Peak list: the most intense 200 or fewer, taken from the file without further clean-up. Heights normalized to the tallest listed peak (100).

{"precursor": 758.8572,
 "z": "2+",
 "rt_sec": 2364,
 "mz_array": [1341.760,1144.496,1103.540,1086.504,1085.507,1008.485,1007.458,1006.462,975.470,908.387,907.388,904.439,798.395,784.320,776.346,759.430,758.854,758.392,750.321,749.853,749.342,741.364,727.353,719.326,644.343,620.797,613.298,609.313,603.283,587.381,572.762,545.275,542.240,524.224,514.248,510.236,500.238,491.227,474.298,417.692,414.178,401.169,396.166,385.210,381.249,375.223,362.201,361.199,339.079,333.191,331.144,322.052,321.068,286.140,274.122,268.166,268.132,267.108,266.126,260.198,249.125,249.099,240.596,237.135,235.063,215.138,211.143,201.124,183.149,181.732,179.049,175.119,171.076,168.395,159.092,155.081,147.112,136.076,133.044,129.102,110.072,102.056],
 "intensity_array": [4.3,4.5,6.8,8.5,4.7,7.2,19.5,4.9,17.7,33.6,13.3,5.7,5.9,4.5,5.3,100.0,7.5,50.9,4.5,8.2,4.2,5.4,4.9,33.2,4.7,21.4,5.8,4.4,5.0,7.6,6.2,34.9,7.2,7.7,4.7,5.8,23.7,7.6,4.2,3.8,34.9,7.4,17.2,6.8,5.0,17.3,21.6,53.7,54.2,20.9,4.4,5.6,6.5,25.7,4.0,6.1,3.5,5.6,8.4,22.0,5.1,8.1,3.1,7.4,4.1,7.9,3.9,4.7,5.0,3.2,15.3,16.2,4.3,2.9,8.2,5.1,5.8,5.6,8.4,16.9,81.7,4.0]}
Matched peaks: 179.049 (y1 +C(cam)), 339.079 (y2 +C(cam)), 719.326 (y6), 904.439 (y8 +GK), 975.470 (y9 +A), 1103.540 (y10 +Q), 620.797 (y11^2+ +H), 414.178 (b3 +EFH), 542.240 (b4 +Q), 798.395 (b7 +AGK), 321.068 (y2-H2O), 1086.504 (y10-NH3), 396.166 (b3-H2O), 524.224 (b4-H2O), 102.056 (a1), 249.125 (a2), 749.853 (prec-H2O^2+), 758.854 (prec^2+), 268.166 (internal PIG), 331.144 (internal GLC(cam)), 381.249 (internal PIGL), 110.072 (immonium H), 133.044 (immonium C(cam))
Call: EFHQAGKPIGLC(cam)C(cam)
Match probability: 99%
Not ruled out: none in contention
Share of listed intensity explained: 35%
Cleavages seen: 7 of 12
Measured neutral mass: 1515.700 Da
Cleavage: one end was not made by the enzyme
Order taken from the database: E1-F2, G6-K7, P8-L11

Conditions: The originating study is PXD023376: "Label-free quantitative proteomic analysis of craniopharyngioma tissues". Biological source: Homo sapiens. The proteins underwent trypsin digestion. Mass spectrometer: Q Exactive Plus. Fragmentation method: HCD.